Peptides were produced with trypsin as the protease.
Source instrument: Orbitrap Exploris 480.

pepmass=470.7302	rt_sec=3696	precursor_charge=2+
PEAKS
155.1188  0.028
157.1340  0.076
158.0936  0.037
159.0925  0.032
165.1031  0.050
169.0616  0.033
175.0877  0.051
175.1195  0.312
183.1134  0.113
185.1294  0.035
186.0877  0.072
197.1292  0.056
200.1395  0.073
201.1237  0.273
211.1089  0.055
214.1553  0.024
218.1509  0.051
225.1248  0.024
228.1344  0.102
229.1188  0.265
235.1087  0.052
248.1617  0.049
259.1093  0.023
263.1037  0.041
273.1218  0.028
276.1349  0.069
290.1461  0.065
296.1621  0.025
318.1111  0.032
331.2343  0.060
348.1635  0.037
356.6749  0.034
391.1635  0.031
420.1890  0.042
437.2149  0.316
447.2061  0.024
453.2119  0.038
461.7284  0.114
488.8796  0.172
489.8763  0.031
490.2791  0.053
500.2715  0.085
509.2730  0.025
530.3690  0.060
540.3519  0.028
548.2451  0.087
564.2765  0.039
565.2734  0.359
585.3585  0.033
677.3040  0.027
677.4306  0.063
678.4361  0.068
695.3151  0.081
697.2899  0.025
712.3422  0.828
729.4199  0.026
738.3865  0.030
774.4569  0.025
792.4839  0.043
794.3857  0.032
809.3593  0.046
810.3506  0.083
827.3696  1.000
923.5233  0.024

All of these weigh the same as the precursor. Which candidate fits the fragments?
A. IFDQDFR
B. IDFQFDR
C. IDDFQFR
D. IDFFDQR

Selected: B, IDFQFDR.

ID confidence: 0.99
Assigned peaks:
158.0936,y1-NH3
175.1195,y1
201.1237,a2
211.1089,b2-H2O
229.1188,b2
235.1087,DF-CO internal
263.1037,DF internal
273.1218,y2-NH3
276.1349,FQ internal
290.1461,y2
348.1635,y5-NH3²⁺
356.6749,y5²⁺
391.1635,DFQ internal
420.1890,y3-NH3
437.2149,y3
461.7284,precursor-H2O²⁺
548.2451,y4-NH3
565.2734,y4
695.3151,y5-NH3
712.3422,y5
809.3593,y6-H2O
810.3506,y6-NH3
827.3696,y6